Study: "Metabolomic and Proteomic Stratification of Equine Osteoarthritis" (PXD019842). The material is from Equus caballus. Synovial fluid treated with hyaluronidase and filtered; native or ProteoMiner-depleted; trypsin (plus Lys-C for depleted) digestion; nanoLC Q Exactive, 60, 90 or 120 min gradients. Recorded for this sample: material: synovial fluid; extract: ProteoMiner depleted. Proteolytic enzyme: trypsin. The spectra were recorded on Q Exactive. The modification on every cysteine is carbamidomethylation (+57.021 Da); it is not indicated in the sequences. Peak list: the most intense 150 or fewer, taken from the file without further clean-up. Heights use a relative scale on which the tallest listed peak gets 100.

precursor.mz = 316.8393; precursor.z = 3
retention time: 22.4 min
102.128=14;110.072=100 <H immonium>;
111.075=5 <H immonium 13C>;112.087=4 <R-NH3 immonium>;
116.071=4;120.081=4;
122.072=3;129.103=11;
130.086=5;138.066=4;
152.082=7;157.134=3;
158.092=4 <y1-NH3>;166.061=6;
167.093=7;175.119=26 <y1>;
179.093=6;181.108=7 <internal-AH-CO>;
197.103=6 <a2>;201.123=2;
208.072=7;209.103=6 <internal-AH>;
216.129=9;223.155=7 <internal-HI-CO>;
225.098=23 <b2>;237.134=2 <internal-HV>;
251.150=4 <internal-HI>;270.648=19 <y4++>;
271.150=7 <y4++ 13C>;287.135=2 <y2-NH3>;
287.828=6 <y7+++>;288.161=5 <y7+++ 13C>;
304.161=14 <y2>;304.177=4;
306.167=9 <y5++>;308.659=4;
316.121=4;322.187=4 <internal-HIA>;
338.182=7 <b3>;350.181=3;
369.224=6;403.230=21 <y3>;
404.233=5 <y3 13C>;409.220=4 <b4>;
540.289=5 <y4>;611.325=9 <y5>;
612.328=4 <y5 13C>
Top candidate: SHIAHVER, 0.99
Modifications: none
Elemental formula: C40H65N15O12
Calculated mass: 947.4937 Da
Matched intensity: 73%
Backbone bonds with an ion: 7 of 7
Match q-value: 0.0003
Protein match: Gelsolin (GSN, Q28372)
Residues: 361-368
Organism: Equus caballus
Observed mass: 947.496 Da
Termini: one end was not made by the enzyme